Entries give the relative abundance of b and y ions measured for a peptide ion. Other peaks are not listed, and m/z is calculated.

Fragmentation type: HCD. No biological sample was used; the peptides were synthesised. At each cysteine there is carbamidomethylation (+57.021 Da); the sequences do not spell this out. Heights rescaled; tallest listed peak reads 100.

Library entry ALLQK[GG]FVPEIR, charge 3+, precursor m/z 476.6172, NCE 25
175.119 (3) = y1
185.128 (9) = b2
257.653 (22) = y4(2+)
288.203 (8) = y2
298.213 (3) = b3
408.242 (3) = b6(2+)
417.246 (3) = y3
426.271 (3) = b4
457.777 (2) = b7(2+)
501.790 (3) = y7(2+)
514.298 (100) = y4
565.819 (2) = y8(2+)
613.367 (6) = y5
622.362 (8) = y9(2+)
668.409 (4) = b5
760.435 (4) = y6
815.477 (15) = b6
914.546 (4) = b7
1002.573 (1) = y7

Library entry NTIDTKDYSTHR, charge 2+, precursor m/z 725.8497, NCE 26
175.119 (33) = y1
216.098 (33) = b2
444.209 (17) = b4
500.258 (17) = y4
504.249 (17) = y8(2+)
561.762 (17) = y9(2+)
618.304 (33) = y10(2+)
663.321 (67) = y5
668.828 (17) = y11(2+)
778.348 (67) = y6
788.378 (33) = b7
906.443 (33) = y7
1007.490 (67) = y8
1122.517 (100) = y9
1276.580 (33) = b11

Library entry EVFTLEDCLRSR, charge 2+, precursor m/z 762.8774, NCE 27
175.119 (19) = y1
229.118 (31) = b2
262.151 (16) = y2
376.187 (11) = b3
403.701 (24) = y6(2+)
418.252 (5) = y3
468.222 (5) = y7(2+)
477.234 (17) = b4
524.764 (11) = y8(2+)
531.336 (2) = y4
575.288 (19) = y9(2+)
590.318 (9) = b5
648.822 (47) = y10(2+)
691.367 (100) = y5
698.356 (65) = y11(2+)
719.361 (11) = b6
806.394 (22) = y6
834.388 (22) = b7
935.436 (11) = y7
1048.520 (6) = y8
1149.568 (5) = y9
1263.604 (7) = b10
1350.636 (8) = b11

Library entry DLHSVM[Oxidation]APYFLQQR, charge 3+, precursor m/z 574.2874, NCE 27
175.119 (7) = y1
216.122 (2) = y3(2+)
272.664 (8) = y4(2+)
303.178 (15) = y2
346.198 (14) = y5(2+)
350.160 (27) = b6(2+)
366.177 (7) = b3
385.679 (25) = b7(2+)
431.236 (60) = y3
434.205 (55) = b8(2+)
453.209 (6) = b4
476.256 (80) = y7(2+)
511.775 (7) = y8(2+)
515.737 (11) = b9(2+)
544.320 (75) = y4
552.278 (14) = b5
589.271 (8) = b10(2+)
645.813 (2) = b11(2+)
691.389 (100) = y5
699.313 (33) = b6
770.350 (83) = b7
854.452 (36) = y6
867.403 (1) = b8
951.505 (38) = y7
1022.542 (4) = y8
1030.466 (24) = b9
1177.535 (8) = b10

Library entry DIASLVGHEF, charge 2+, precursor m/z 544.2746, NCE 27
166.086 (4) = y1
229.118 (67) = b2
300.155 (21) = b3
351.184 (3) = y6(2+)
387.187 (11) = b4
430.219 (3) = y8(2+)
432.188 (13) = y3
489.209 (37) = y4
500.271 (5) = b5
588.278 (41) = y5
599.340 (2) = b6
701.362 (23) = y6
788.394 (53) = y7
859.431 (100) = y8
922.463 (2) = b9

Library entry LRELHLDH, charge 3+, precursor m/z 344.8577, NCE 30
156.077 (100) = y1
200.121 (3) = b3(2+)
261.127 (49) = y4(2+)
270.192 (24) = b2
271.104 (58) = y2
317.669 (7) = y5(2+)
325.193 (22) = b5(2+)
381.735 (2) = b6(2+)
384.188 (47) = y3
399.235 (76) = b3
439.248 (13) = b7(2+)
460.241 (2) = y7(2+)
512.319 (53) = b4
521.247 (11) = y4
649.378 (13) = b5

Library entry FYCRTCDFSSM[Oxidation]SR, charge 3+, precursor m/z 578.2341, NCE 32
175.119 (7) = y1
262.151 (3) = y2
311.139 (7) = b2
409.186 (2) = y3
471.170 (1) = b3
496.218 (13) = y4
502.192 (9) = b7(2+)
583.250 (29) = y5
627.271 (2) = b4
631.766 (8) = y10(2+)
711.782 (100) = y11(2+)
730.319 (13) = y6
793.313 (66) = y12(2+)
845.346 (4) = y7
1003.376 (22) = b7
1005.376 (1) = y8

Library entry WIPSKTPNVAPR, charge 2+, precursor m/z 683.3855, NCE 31
175.119 (6) = y1
272.172 (50) = y2
300.171 (8) = b2
343.209 (3) = y3
441.761 (7) = y8(2+)
485.277 (6) = y9(2+)
533.804 (100) = y10(2+)
590.346 (4) = y11(2+)
653.373 (38) = y6
754.421 (21) = y7
882.516 (5) = y8
969.548 (8) = y9
1066.600 (63) = y10

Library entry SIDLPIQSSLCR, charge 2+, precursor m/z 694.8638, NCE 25
175.119 (2) = y1
201.123 (16) = b2
316.150 (70) = b3
335.150 (2) = y2
429.234 (14) = b4
448.234 (1) = y3
480.750 (36) = y8(2+)
526.287 (2) = b5
535.266 (4) = y4
537.292 (10) = y9(2+)
594.806 (2) = y10(2+)
622.298 (10) = y5
639.371 (1) = b6
750.356 (11) = y6
863.440 (5) = y7
960.493 (100) = y8
1073.577 (5) = y9
1188.604 (16) = y10

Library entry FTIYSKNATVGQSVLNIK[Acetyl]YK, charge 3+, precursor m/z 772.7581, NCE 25
147.113 (7) = y1
249.123 (23) = b2
310.176 (20) = y2
480.282 (22) = y3
525.271 (5) = b4
593.366 (14) = y4
655.841 (16) = b12(2+)
699.357 (15) = b13(2+)
707.409 (40) = y5
820.493 (100) = y6
919.561 (28) = y7
925.478 (7) = b8
978.033 (38) = y17(2+)
1006.593 (55) = y8
1026.526 (19) = b9
1034.575 (28) = y18(2+)
1085.581 (6) = b19(2+)
1125.594 (23) = b10
1134.652 (6) = y9
1191.673 (35) = y10
1310.674 (7) = b12

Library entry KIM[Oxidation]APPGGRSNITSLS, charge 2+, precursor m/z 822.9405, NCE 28
219.134 (5) = y2
242.186 (8) = b2
389.222 (13) = b3
407.214 (2) = y4
460.259 (39) = b4
557.312 (5) = b5
563.295 (4) = b11(2+)
593.315 (34) = y12(2+)
619.837 (12) = b12(2+)
670.361 (18) = b13(2+)
702.351 (3) = y14(2+)
713.877 (24) = b14(2+)
758.893 (5) = y15(2+)
770.419 (49) = b15(2+)
877.474 (2) = y8
991.517 (5) = y10
1088.569 (23) = y11
1185.622 (100) = y12
1238.667 (3) = b12
1256.659 (24) = y13
1339.715 (10) = b13
1403.695 (9) = y14
1516.779 (2) = y15

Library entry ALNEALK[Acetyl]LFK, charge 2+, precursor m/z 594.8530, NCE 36
147.113 (52) = y1
185.128 (81) = b2
294.181 (91) = y2
299.171 (39) = b3
407.265 (84) = y3
428.214 (39) = b4
499.251 (12) = b5
577.371 (100) = y4
690.455 (89) = y5
761.492 (98) = y6
890.535 (41) = y7
1004.578 (59) = y8